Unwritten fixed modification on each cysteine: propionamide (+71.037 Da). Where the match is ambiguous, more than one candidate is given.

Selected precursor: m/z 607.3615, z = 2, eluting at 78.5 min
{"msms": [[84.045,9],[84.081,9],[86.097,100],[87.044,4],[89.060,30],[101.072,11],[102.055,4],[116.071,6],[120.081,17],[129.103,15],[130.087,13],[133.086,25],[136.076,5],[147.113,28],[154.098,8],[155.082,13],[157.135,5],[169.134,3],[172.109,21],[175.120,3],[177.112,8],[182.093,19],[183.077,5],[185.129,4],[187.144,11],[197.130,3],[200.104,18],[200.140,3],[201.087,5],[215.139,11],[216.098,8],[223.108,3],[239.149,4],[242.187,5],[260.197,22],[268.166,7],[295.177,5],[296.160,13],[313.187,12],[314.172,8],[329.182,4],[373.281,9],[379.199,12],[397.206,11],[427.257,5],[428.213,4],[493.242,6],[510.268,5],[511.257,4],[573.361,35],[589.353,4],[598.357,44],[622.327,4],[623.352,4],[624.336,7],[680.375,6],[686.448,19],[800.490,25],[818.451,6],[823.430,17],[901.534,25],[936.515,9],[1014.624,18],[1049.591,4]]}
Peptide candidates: {"QALTNIGE(+14.02)ILK": 0.90}
Elemental formula: C54H96N14O17
Calculated monoisotopic mass: 1212.7078 Da
Precursor mass error: +0.5 ppm
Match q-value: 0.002
Species: Bos taurus
Explained peaks:
84.045 → immonium Q-NH3
84.081 → immonium K-NH3
86.097 → immonium L/I
101.072 → a1
129.103 → y1-H2O
130.087 → y1-NH3
147.113 → y1
157.135 → internal AL-CO
172.109 → a2
182.093 → b2-H2O
183.077 → b2-NH3
185.129 → internal AL
187.144 → internal LT-CO
197.130 → internal LT-H2O
200.104 → b2
201.087 → internal GE(+14.02)
215.139 → internal LT
216.098 → internal TN
242.187 → y2-H2O
260.197 → y2
295.177 → b3-H2O
296.160 → b3-NH3
313.187 → b3
314.172 → internal IGE(+14.02)
329.182 → internal LTN
373.281 → y3
397.206 → b4-NH3
427.257 → internal IGE(+14.02)I
428.213 → internal NIGE(+14.02)
510.268 → b5-H2O
511.257 → b5-NH3
573.361 → y5
598.357 → p-H2O++
623.352 → b6-H2O
624.336 → b6-NH3
680.375 → b7-H2O
686.448 → y6
800.490 → y7
823.430 → b8-H2O
901.534 → y8
936.515 → b9-H2O
1014.624 → y9

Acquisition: The sample material stems from Bos taurus. Digestion enzyme: trypsin. Instrument of acquisition: Q Exactive HF.